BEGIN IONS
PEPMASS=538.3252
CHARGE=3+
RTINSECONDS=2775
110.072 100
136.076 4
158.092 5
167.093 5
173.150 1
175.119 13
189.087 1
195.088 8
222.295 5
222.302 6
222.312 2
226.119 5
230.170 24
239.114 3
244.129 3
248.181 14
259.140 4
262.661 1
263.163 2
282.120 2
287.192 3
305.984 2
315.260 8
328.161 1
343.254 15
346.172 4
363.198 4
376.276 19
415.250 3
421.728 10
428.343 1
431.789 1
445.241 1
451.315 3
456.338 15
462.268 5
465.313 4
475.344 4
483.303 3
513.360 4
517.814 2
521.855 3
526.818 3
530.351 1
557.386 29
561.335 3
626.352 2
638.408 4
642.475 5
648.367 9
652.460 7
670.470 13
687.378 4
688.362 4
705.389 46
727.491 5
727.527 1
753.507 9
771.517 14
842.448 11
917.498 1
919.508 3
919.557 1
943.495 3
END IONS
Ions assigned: 110.07 [H immonium]; 705.39 [y7]; 557.39 [b3]; 230.17 [whole tag]; 343.25 [b1]; 456.34 [b2]; 771.52 [b5]; 175.12 [y1]; 670.47 [b4]; 842.45 [y8]; 421.73 [y8^2]; 753.51 [b5-H2O]; 648.37 [y6]; 195.09 [internal HG]; 315.26 [a1]; 652.46 [b4-H2O]; 462.27 [y4]; 158.09 [y1-NH3]; 226.12 [internal GSV-H2O]; 642.48 [a4]; 167.09 [internal HG-CO]; 259.14 [y2-NH3]; 687.38 [y7-H2O]; 688.36 [y7-NH3]; 346.17 [y3-NH3]; 363.20 [y3]; 943.50 [y9]; 483.30 [b7^2]; 561.34 [y5]; 239.11 [internal TH]; 244.13 [internal GSV]; 526.82 [b8^2]; 282.12 [internal HGS]; 517.81 [b8-H2O^2]; 189.09 [internal ST]; 445.24 [y4-NH3]; 428.34 [a2]
Candidates, best first:
  (tmt)-ILTLTHGSVVSTR, probability 99%
Modified residues: a TMT 6/10/11-plex tag on the N-terminus; Molecular formula: C68[13C]4H126N19[15N]O21; Backbone bonds with an ion: 11 of 12; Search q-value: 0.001; Species: Mus musculus; Precursor neutral mass: 1611.954 Da; Termini: one end was not made by the enzyme

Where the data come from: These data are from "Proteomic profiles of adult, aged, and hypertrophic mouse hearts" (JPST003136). The sample was taken from Mus musculus. Sample conditions: strain: C57BL/6J; material: heart left ventricle. The digesting enzyme was trypsin. Mass spectrometer: Q Exactive. Fragmentation method: HCD.